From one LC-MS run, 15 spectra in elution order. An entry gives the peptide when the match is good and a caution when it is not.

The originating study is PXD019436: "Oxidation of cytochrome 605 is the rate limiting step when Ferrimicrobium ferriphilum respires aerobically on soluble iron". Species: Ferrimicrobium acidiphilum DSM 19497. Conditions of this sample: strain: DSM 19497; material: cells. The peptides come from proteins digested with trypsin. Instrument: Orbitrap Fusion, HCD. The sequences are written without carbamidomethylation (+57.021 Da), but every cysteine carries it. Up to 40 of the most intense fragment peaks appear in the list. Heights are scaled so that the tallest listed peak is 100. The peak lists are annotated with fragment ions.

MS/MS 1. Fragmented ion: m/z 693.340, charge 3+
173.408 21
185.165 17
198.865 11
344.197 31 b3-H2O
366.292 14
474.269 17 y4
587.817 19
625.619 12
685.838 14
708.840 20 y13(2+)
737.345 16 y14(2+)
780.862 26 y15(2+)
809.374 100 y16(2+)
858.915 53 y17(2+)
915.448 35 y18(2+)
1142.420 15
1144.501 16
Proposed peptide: FTIVGSGPNSASPHHDPTTR - 0.90
Formula: C89H136N28O30

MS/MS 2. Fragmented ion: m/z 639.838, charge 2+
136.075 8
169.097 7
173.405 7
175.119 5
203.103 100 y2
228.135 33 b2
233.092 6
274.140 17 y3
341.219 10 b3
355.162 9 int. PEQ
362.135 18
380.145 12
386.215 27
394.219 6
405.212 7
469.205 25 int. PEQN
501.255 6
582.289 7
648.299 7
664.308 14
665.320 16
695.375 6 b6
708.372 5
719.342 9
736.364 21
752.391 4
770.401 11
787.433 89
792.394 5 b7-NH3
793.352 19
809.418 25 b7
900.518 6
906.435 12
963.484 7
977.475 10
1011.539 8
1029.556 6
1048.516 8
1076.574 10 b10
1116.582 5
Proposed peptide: VQIPEQNPVAPS - 0.99
Formula: C56H91N15O19

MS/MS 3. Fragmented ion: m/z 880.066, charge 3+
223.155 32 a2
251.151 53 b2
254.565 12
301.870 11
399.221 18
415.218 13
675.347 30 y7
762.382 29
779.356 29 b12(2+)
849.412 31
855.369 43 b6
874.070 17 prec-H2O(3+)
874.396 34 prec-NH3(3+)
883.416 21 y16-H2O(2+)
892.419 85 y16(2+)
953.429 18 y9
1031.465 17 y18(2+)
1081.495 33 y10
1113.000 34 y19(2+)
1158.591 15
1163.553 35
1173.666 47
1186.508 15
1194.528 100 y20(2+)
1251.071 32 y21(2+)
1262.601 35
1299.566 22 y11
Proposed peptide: HLYYYDPTTGKW(diox)QYDGTGDLGR - 0.40

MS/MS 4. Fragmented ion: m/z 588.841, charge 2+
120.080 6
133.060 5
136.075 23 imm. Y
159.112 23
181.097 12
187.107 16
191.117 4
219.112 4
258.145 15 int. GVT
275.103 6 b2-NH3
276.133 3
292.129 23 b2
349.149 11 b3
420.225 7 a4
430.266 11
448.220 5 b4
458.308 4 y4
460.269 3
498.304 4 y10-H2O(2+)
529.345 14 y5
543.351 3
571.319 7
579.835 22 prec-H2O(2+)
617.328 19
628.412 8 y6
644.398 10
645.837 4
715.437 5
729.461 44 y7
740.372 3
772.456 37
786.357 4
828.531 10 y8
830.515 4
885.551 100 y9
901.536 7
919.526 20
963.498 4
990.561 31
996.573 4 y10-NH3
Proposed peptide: YQGVTVAALVR - 0.99
Formula: C53H89N15O15

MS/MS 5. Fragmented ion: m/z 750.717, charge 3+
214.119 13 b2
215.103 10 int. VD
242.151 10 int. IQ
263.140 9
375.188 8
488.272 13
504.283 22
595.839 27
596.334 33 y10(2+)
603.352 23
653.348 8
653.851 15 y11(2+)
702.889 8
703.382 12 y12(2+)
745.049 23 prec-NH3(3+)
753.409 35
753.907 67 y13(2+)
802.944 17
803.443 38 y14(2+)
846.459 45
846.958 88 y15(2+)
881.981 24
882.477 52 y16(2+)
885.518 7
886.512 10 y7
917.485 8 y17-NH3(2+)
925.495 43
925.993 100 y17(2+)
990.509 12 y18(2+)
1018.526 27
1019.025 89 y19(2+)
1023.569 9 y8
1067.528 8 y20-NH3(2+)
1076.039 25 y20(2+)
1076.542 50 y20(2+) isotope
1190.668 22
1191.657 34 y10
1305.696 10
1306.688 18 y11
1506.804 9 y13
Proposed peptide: VNGESASVTVDPAHEIVQ(deam)IQR - 0.55; else VNGESASVTVDPAHEIVQIQ(deam)R - 0.40
Localization is not certain.

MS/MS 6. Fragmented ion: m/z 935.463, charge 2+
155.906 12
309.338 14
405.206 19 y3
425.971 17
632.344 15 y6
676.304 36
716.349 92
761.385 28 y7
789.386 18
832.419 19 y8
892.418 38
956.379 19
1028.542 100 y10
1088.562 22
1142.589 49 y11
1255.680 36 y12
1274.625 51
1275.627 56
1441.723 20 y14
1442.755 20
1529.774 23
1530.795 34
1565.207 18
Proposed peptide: EVAEGELNPVAQ(deam)AGVTER - 0.90
Formula: C78H128N22O31

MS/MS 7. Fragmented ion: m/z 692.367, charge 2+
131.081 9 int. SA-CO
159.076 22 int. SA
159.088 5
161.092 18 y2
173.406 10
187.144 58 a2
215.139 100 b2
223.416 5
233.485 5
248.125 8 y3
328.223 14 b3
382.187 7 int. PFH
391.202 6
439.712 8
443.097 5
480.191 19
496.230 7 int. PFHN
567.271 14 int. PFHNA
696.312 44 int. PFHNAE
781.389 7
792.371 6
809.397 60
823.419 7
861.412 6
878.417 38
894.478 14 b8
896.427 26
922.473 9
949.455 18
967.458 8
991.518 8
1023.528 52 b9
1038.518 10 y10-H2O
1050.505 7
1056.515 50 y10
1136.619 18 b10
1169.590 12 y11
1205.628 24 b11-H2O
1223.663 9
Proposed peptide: TLIPFHNAELSAA - 0.99
Formula: C63H98N16O19

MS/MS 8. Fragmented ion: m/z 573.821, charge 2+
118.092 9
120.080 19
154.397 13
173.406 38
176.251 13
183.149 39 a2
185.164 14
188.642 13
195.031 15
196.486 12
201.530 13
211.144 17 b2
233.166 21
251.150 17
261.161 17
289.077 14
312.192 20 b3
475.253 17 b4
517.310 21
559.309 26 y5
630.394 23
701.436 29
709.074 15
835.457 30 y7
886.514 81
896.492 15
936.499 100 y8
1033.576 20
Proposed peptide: PLTYIVGPMR - 0.70

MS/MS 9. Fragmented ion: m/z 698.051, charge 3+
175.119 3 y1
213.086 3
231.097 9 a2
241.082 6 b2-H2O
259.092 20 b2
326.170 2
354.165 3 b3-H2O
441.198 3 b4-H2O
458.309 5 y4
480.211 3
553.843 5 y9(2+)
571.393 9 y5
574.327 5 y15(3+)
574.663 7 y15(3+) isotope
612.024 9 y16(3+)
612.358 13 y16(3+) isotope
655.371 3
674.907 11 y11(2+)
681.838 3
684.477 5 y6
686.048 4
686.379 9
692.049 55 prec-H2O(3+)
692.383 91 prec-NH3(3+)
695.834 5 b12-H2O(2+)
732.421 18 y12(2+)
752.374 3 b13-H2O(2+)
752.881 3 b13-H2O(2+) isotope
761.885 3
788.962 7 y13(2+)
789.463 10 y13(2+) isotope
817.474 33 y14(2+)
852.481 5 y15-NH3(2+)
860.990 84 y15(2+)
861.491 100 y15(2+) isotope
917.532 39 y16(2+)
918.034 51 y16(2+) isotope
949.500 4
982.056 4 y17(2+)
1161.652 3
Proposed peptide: EEISGLDLERQ(deam)HLIGILR - 0.95
Formula: C91H154N26O30

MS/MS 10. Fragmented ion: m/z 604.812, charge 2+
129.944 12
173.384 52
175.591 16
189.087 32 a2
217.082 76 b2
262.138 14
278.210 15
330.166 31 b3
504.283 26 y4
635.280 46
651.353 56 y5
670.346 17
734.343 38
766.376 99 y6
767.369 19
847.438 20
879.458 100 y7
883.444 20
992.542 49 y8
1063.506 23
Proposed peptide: SEILDFSQ(deam)LR - 0.95
Formula: C53H85N13O19

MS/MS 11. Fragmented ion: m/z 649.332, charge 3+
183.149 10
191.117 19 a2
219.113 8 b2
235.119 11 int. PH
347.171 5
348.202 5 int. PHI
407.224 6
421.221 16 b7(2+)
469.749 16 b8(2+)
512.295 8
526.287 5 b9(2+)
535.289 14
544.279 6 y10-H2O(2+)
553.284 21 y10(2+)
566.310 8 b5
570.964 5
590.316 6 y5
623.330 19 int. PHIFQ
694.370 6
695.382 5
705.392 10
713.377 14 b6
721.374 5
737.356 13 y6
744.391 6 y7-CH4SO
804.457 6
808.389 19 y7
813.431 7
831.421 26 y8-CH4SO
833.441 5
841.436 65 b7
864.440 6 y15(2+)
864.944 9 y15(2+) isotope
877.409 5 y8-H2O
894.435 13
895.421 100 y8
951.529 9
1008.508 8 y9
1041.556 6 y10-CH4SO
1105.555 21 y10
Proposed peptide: AFPHIFQPLSAM(ox)NSQ(deam)IK - 0.55; else AFPHIFQPLSAM(ox)N(deam)SQIK - 0.40
Localization is not certain.

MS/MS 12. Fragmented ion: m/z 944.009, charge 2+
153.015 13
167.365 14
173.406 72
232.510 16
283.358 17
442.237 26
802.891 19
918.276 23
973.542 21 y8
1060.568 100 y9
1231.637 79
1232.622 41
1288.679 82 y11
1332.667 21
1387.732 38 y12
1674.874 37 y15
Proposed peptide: IVSEAVDLSLDQ(deam)TLLNR - 0.60; else IVSEAVDLSLDQTLLN(deam)R - 0.20
Localization is not certain.

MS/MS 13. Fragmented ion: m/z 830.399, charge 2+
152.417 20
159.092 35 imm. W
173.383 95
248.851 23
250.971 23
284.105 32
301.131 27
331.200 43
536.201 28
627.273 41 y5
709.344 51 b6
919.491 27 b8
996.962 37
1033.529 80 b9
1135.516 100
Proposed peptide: HLTGWNPLNPYANY - 0.60

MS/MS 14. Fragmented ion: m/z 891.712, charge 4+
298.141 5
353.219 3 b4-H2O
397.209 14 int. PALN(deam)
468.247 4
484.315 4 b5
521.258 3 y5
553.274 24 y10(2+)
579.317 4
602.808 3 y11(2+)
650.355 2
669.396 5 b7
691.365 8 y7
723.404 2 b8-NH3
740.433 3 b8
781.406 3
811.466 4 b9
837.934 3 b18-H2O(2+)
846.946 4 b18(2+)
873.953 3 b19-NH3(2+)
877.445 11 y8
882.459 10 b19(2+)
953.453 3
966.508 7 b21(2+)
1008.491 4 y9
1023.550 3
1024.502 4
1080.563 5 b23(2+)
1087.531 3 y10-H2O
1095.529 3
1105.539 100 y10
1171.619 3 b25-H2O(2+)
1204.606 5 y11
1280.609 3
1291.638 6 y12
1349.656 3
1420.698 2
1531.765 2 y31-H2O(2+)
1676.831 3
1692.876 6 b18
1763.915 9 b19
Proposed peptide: AVSLLNAAAGN(deam)GIAHTMVAPALN(deam)LSVPMWGLSGTEK - 0.75

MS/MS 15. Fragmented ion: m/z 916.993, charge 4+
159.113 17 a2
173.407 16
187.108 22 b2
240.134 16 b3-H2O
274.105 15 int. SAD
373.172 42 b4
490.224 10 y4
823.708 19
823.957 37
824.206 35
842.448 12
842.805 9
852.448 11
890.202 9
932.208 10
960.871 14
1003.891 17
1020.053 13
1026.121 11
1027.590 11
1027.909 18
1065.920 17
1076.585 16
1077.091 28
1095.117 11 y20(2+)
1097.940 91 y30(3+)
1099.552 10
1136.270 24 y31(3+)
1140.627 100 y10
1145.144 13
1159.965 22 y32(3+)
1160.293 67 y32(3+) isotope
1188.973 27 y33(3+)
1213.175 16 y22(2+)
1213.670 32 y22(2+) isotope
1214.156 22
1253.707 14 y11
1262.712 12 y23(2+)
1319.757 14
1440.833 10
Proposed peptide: VSADPDAELEIVHVDLLTGSVLHLPVIEIVGEER as its M+1 isotope - 0.90
Formula: C163H267N41O54